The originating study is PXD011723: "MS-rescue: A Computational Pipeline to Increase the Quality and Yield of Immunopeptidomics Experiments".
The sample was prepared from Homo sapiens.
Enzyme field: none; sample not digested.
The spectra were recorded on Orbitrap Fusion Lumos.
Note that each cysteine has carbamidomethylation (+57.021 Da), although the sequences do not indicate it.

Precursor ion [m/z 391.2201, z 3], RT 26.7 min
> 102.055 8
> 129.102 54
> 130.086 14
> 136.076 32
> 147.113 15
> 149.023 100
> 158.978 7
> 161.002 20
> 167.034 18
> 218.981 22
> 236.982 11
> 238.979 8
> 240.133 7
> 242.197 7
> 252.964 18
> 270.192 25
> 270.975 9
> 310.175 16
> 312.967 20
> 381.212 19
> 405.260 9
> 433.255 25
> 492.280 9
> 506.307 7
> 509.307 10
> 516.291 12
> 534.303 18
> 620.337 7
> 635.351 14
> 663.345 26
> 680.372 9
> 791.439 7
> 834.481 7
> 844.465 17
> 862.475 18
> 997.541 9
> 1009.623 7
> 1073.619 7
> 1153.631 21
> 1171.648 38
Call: RLYTEKAYK
Est. probability: 99%
Modifications: none
Chemical formula: C54H86N14O15
Calculated mass: 1170.6397 Da
Intensity explained: 60%
Cleavages seen: 7 of 8
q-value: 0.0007
From protein: ATP-dependent RNA helicase DHX15 (DHX15, O43143)
Protein's organism: Homo sapiens
Observed mass: 1170.638 Da
Residues whose order the peaks leave open: R1-L2
Annotated peaks:
> 102.055 8 "imm(E)"
> 129.102 54 "y1-H2O+"
> 130.086 14 "y1-NH3+"
> 136.076 32 "imm(Y)"
> 147.113 15 "y1+"
> 149.023 100 "unassigned"
> 158.978 7 "unassigned"
> 161.002 20 "unassigned"
> 167.034 18 "unassigned"
> 218.981 22 "unassigned"
> 236.982 11 "unassigned"
> 238.979 8 "unassigned"
> 240.133 7 "unassigned"
> 242.197 7 "a2+"
> 252.964 18 "unassigned"
> 270.192 25 "b2+"
> 270.975 9 "unassigned"
> 310.175 16 "y2+"
> 312.967 20 "unassigned"
> 381.212 19 "y3+"
> 405.260 9 "a3+"
> 433.255 25 "b3+"
> 492.280 9 "y4-NH3+"
> 506.307 7 "a4+"
> 509.307 10 "y4+"
> 516.291 12 "b4-H2O+"
> 534.303 18 "b4+"
> 620.337 7 "y5-H2O+"
> 635.351 14 "a5+"
> 663.345 26 "b5+"
> 680.372 9 "unassigned"
> 791.439 7 "b6+"
> 834.481 7 "a7+"
> 844.465 17 "b7-H2O+"
> 862.475 18 "b7+"
> 997.541 9 "y8-H2O+"
> 1009.623 7 "unassigned"
> 1073.619 7 "unassigned"
> 1153.631 21 "unassigned"
> 1171.648 38 "p+"